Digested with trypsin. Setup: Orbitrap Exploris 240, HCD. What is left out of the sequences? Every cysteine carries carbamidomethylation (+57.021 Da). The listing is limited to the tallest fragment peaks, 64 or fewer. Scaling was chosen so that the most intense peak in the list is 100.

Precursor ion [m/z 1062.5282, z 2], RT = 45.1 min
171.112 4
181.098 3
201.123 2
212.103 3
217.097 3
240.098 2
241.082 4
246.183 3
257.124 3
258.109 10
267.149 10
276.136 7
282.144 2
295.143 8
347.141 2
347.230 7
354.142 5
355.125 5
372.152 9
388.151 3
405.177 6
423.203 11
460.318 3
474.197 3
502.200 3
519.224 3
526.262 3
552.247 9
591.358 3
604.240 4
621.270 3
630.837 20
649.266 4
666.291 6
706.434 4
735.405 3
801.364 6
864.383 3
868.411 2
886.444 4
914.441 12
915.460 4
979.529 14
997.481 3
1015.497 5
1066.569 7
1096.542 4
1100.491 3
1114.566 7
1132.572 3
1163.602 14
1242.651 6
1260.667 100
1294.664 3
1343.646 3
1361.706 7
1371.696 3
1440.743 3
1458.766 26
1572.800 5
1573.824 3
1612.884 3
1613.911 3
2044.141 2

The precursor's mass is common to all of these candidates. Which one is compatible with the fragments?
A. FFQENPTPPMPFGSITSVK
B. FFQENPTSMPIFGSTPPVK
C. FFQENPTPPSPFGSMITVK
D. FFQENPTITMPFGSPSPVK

C - FFQENPTPPSPFGSMITVK.

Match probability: 99%
Fragment assignments: 246.183 = y2, 347.230 = y3, 460.318 = y4, 591.358 = y5, 735.405 = y7, 979.529 = y9, 1066.569 = y10, 1163.602 = y11, 1260.667 = y12, 630.837 = y12(2+), 1361.706 = y13, 1458.766 = y14, 1572.800 = y15, 915.460 = y17(2+), 295.143 = b2, 423.203 = b3, 552.247 = b4, 666.291 = b5, 864.383 = b7, 1242.651 = y12-18, 1440.743 = y14-18, 649.266 = b5-17, 267.149 = a2, 201.123 = int(TV), 212.103 = int(NP), 240.098 = int(QE-18), 258.109 = int(QE), 276.136 = int(FQ), 282.144 = int(PPS), 354.142 = int(QEN-18), 372.152 = int(QEN), 405.177 = int(FQE)